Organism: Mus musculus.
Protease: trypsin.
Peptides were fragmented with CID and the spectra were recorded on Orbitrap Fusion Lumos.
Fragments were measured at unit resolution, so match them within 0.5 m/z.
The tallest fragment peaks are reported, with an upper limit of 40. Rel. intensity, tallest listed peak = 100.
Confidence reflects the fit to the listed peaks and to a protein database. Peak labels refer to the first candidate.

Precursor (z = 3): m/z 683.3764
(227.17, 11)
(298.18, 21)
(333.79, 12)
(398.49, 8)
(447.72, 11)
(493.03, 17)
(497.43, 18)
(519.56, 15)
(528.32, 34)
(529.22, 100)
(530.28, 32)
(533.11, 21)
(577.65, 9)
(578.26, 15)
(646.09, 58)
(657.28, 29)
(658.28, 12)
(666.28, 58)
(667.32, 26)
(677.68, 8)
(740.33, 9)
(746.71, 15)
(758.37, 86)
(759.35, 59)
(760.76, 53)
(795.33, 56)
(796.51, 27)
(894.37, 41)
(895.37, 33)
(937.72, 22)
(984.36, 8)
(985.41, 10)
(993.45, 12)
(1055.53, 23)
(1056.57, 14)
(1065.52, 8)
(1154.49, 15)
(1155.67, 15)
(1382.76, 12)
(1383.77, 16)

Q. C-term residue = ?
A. That is arginine (R).

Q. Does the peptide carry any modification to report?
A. Yes, as follows: a TMT 6/10/11-plex tag on the N-terminus.

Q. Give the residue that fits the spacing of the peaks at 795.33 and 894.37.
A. Gap of 99.04 observed, consistent with residue mass 99.07 for valine (V).

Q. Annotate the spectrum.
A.
y5: 529.22
y6 +H: 666.28
y6++: 333.79
y7 +E: 795.33
y8 +V: 894.37
y8++: 447.72
y9 +V: 993.45
y9++: 497.43
y10++ +A: 533.11
y12++ +PE: 646.09
b4: 657.28
b5 +T: 758.37
b7 +PE: 984.36
b8 +A: 1055.53
b8++: 528.32
b9 +V: 1154.49
b9++: 578.26
b11 +VE: 1382.76
b12++ +H: 760.76
b16++: 937.72
b5-H2O: 740.33
p-H2O+++: 677.68
y5 isotope: 530.28
b4 isotope: 658.28
y6 isotope: 667.32
y7 isotope: 796.51
b8 isotope: 1056.57

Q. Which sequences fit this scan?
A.
#1 (tmt)-AGLWTPEAVVEHPSAVR, probability 99%

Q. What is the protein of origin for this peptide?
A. S-methylmethionine--homocysteine S-methyltransferase BHMT2 (Bhmt2, Q91WS4), residues 41 to 57.

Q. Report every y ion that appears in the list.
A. y5, y6, y7, y8, y9, y10 and y12.